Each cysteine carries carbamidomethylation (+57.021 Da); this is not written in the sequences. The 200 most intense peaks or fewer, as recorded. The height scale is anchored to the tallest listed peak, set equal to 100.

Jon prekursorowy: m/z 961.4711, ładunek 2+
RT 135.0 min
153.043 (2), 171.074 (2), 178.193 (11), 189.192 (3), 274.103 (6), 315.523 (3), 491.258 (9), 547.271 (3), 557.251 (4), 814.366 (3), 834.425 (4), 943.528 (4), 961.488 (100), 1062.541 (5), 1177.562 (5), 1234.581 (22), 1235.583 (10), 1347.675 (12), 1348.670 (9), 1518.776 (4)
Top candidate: STSEGLLGDLDTEISWAK
Confidence: high, 90%
PTMs: none; Molecular formula: C83H132N20O32; Theoretical neutral mass: 1920.9317 Da; Mass error: -2.1 ppm; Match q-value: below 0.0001; Species: Homo sapiens
Explained peaks: [(171.07, "b2-H2O"), (274.10, "internal SEG"), (491.26, "y4"), (557.25, "b6-H2O"), (834.43, "y7"), (1062.54, "y9"), (1177.56, "y10"), (1234.58, "y11"), (1235.58, "y11 iso1"), (1347.68, "y12"), (1348.67, "y12 iso1")]

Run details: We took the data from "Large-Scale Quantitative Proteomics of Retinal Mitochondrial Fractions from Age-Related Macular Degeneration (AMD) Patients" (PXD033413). The sample was sourced from Homo sapiens. Conditions of this sample: material: retinal pigment epithelium, organelle-enriched fraction; clinical group: no AMD (Minnesota Grading System stage 1). Digestion: trypsin. Note that the instrument was Orbitrap Fusion Lumos.